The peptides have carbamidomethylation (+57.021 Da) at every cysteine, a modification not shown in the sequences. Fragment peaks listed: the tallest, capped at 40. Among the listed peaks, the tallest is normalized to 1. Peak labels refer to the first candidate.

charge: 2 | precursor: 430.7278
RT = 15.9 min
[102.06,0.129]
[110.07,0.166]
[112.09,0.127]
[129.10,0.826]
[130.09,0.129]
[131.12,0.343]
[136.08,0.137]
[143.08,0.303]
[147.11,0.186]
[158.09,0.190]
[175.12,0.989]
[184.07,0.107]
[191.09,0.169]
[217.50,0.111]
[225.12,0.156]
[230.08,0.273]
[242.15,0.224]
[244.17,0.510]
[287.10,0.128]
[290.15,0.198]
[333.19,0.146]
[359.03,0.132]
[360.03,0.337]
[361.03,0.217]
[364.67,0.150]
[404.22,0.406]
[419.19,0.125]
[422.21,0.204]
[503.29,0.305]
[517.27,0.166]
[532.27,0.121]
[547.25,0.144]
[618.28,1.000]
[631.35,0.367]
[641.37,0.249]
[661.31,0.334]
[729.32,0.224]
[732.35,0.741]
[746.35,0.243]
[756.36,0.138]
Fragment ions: {"175.12": "y1", "290.15": "y2", "532.27": "y4", "661.31": "y5", "732.35": "y6", "158.09": "y1-NH3", "422.21": "precursor-NH3^2+", "102.06": "E immonium", "112.09": "R-NH3 immonium"}
Top hit: KAEELDR
Match probability: 0.98
Modified residues: none; Molecular formula: C35H61N11O14; Backbone bonds with an ion: 5 of 6; Order taken from the database: E4-L5
Further peaks fit a co-eluting peptide: NDGAVAGTR (2+, m/z 430.72): b2 230.08, b3 287.10, y3 333.19, y4 404.22, y5 503.29, y7 631.35

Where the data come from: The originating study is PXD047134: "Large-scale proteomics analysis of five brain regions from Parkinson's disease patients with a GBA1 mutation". Sample: Homo sapiens. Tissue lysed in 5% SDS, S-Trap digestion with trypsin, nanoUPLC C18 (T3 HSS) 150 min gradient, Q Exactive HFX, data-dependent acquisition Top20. Recorded for this sample: material: brain tissue; clinical group: idiopathic Parkinson's disease. The sample was digested using trypsin. Frag. method: HCD.